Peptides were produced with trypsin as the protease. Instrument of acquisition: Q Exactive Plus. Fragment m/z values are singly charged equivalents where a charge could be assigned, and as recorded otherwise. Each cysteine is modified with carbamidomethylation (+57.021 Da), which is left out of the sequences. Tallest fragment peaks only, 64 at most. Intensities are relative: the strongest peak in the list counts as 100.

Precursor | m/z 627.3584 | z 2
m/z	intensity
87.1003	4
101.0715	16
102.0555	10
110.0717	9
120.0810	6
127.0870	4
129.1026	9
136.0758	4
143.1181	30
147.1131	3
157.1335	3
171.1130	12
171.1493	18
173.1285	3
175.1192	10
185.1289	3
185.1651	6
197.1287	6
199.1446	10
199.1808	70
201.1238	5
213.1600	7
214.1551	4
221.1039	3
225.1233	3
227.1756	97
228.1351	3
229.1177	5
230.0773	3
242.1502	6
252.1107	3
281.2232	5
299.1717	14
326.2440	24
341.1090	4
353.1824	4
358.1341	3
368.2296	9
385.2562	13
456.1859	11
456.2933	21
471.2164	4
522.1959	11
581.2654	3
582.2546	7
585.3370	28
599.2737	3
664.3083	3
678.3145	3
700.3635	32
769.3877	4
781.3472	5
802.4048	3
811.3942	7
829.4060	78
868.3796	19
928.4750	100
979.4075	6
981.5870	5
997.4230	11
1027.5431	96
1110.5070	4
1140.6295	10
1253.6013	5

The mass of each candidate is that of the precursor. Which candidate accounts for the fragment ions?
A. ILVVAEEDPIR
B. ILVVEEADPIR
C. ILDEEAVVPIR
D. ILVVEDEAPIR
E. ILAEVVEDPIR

D
Number of matched b and y ions: 8 for A, 9 for B, 5 for C, 11 for D and 5 for E.

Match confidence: very high
Peak identities: 175.1192 -> y1, 385.2562 -> y3, 456.2933 -> y4, 585.3370 -> y5, 700.3635 -> y6, 829.4060 -> y7, 928.4750 -> y8, 1027.5431 -> y9, 1140.6295 -> y10, 227.1756 -> b2, 326.2440 -> b3, 368.2296 -> y3-17, 811.3942 -> y7-18, 199.1808 -> a2, 171.1493 -> int. VV-28, 185.1651 -> int. LV-28, 199.1446 -> int. VV, 201.1238 -> int. VE-28, 213.1600 -> int. LV, 229.1177 -> int. VE, 102.0555 -> imm E